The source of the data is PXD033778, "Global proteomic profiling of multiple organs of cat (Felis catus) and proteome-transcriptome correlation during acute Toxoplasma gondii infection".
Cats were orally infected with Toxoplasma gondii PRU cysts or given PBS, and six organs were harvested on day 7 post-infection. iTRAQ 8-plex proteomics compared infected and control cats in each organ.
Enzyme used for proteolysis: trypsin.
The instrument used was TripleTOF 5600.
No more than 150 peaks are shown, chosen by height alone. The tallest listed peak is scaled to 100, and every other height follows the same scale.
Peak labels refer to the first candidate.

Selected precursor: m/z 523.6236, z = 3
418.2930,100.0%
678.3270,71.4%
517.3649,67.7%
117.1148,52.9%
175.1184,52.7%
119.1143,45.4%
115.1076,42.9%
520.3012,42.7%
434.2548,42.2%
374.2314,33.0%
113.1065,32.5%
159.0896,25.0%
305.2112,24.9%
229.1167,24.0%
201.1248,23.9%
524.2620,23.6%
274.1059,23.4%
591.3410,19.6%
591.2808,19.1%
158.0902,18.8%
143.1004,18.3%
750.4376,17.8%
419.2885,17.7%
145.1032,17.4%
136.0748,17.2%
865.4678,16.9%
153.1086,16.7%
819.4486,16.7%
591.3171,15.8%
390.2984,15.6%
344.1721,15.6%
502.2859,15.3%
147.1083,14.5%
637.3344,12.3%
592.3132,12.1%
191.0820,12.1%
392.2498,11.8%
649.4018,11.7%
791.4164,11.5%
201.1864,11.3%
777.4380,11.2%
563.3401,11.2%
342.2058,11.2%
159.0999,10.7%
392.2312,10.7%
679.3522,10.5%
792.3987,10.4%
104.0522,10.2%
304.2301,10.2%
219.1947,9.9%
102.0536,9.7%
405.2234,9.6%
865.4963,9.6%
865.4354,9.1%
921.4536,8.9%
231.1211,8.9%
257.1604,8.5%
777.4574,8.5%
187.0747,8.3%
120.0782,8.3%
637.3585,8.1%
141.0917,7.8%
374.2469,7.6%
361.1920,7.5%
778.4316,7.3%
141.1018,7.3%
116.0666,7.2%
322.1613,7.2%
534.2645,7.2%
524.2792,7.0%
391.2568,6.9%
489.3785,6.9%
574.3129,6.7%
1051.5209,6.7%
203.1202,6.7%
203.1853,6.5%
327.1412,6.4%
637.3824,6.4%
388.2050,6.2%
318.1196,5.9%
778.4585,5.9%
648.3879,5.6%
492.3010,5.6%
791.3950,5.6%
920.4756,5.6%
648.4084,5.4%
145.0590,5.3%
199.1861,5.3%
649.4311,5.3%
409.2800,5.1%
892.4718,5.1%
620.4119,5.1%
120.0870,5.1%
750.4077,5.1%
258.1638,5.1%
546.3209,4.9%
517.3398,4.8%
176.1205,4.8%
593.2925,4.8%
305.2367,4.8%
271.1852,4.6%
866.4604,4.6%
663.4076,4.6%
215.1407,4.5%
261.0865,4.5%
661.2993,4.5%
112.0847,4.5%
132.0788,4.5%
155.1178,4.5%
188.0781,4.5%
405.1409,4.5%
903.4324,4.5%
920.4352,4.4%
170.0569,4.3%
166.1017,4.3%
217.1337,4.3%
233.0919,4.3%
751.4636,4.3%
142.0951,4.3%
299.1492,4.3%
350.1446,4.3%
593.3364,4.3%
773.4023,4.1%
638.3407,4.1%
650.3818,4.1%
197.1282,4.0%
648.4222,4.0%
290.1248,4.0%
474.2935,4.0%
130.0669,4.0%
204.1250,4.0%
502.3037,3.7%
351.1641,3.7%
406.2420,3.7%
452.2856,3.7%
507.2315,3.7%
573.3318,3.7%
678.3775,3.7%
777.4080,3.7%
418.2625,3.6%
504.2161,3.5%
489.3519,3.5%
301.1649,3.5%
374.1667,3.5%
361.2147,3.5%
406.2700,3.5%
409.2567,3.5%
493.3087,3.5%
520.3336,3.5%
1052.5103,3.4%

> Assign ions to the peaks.
113.1065 -> tag reporter, 115.1076 -> tag reporter, 117.1148 -> tag reporter, 119.1143 -> tag reporter, 136.0748 -> immonium Y, 158.0902 -> y1-17, 159.0896 -> immonium W, 175.1184 -> y1, 176.1205 -> y1 13C, 305.2112 -> intact tag, 344.1721 -> y2-17, 361.1920 -> y2, 392.2498 -> b1, 492.3010 -> a2, 493.3087 -> a2 13C, 502.2859 -> b2-18, 507.2315 -> y3-17, 520.3012 -> b2, 563.3401 -> a3, 573.3318 -> b3-18, 574.3129 -> b3-17, 591.3410 -> b3, 637.3344 -> y4, 638.3407 -> y4 13C, 750.4376 -> y5, 819.4486 -> b5, 865.4678 -> y6

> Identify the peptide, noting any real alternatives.
(itraq8)-SQAIDLLYWR
Est. probability: 0.90
Runners-up: (itraq8)-LVMELSGEMVR selected as M+1, probability 0.05